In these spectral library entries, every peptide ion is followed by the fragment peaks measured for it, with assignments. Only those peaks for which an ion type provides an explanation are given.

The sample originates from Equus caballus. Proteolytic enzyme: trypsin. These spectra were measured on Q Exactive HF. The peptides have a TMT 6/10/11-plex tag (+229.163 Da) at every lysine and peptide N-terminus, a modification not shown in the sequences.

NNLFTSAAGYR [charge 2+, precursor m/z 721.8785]
112.087 8 imm(R-NH3)
120.081 6 imm(F)
136.076 12 imm(Y)
158.092 14 y1-NH3
175.119 56 y1
230.170 100 intact tag
321.156 6 y2-NH3
344.213 8 b1
378.177 5 y3-NH3
458.256 12 b2
571.339 9 b3
713.370 5 precursor-NH3^2
718.408 5 b4
725.357 6 y7
819.457 5 b5
872.426 7 y8
906.488 4 b6
977.524 5 b7
985.511 5 y9
1105.585 5 b9
Reliability: firm

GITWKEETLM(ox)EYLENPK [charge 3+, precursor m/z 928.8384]
136.076 8 imm(Y)
230.170 100 intact tag
287.191 5 b1
372.281 5 a2
376.275 35 y1
400.275 10 b2
473.328 72 y2
501.322 7 b3
522.834 5 b5^2
587.369 19 y3
651.879 12 b7^2
702.400 19 b8^2
716.414 18 y4
758.943 13 b9^2
829.498 14 y5
832.460 4 b10^2
896.979 5 b11^2
907.508 34 precursor-CH4SO^3
978.509 7 b12^2
992.561 10 y6
1121.602 5 y7
1204.641 8 y8-CH4SO
Reliability: firm